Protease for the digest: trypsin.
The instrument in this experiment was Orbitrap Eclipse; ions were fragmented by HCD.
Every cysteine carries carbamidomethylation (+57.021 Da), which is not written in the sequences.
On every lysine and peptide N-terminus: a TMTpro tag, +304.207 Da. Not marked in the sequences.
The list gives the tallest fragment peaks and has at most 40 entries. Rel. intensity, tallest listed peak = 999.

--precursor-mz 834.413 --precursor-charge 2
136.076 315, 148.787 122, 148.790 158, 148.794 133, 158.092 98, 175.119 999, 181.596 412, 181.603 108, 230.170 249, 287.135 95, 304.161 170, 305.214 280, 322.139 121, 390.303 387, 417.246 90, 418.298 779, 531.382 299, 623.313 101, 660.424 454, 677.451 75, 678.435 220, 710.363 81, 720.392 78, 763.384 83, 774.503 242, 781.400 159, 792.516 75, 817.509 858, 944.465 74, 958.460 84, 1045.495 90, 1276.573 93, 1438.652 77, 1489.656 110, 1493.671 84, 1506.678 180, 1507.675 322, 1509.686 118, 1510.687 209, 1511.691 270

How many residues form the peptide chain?
Peptide length = 13 residues.

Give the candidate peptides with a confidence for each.
  SGSSSAYTGYVER (confidence 99%)

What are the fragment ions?
136.08: Y immonium, 158.09: y1-NH3, 175.12: y1, 287.14: y2-NH3, 304.16: y2, 305.21: whole tag, 322.14: internal SAY, 623.31: y5, 710.36: b5, 763.38: b6-H2O, 781.40: b6, 944.47: b7, 958.46: y8, 1276.57: y12